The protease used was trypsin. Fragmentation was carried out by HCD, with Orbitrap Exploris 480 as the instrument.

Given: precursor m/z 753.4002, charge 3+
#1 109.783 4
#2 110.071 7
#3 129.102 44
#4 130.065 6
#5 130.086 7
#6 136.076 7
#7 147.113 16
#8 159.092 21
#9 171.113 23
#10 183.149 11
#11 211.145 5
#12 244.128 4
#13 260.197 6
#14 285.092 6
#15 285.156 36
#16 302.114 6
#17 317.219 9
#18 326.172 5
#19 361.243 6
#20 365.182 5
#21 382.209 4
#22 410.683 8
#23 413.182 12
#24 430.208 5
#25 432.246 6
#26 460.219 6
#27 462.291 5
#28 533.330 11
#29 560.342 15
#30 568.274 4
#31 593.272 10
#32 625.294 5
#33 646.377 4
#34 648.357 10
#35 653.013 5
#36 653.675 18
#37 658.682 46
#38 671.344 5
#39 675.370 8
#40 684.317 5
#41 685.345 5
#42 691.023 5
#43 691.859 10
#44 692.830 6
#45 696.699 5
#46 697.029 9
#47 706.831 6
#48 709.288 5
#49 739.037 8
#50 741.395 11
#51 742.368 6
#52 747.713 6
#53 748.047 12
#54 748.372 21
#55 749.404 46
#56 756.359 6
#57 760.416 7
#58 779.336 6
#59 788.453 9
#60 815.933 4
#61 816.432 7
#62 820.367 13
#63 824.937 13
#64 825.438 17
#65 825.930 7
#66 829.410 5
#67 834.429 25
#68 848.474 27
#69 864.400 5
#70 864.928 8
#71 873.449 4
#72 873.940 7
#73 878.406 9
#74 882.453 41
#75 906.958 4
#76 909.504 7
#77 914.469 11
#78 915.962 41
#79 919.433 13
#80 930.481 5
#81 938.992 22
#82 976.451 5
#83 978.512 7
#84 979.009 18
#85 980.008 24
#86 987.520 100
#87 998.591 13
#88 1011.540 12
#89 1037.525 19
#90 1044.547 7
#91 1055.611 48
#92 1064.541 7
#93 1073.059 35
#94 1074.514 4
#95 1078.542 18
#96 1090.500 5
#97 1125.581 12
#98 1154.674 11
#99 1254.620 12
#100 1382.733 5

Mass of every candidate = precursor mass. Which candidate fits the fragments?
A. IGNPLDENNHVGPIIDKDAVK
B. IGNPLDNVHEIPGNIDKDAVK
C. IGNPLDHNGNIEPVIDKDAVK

The answer is A. Totals of matched b and y ions: 20 for A, 15 for B and 15 for C.

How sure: near certain
Fragment annotation:
987.52 y18++
1055.61 y10
658.68 y18+++
129.10 y1-H2O
882.45 y16++
285.16 b3
1073.06 y20++
171.11 b2
938.99 y17++
979.01 y18-NH3++
825.44 y15++ M+1
147.11 y1
560.34 y5
824.94 y15++
998.59 y9
183.15 int PL-CO
1154.67 y11
697.03 y19+++ M+1
317.22 y3
788.45 y7
675.37 y6
873.94 y16-NH3++
1064.54 y20-NH3++
110.07 Imm-H
1044.55 y19++
978.51 y18-H2O++
816.43 y15-NH3++
130.09 y1-NH3
760.42 y14++
432.25 y4
696.70 y19+++
365.18 b4-NH3
326.17 int PLD
211.15 int PL
930.48 y17-NH3++
382.21 b4
815.93 y15-H2O++
646.38 y12++
873.45 y16-H2O++
244.13 int DK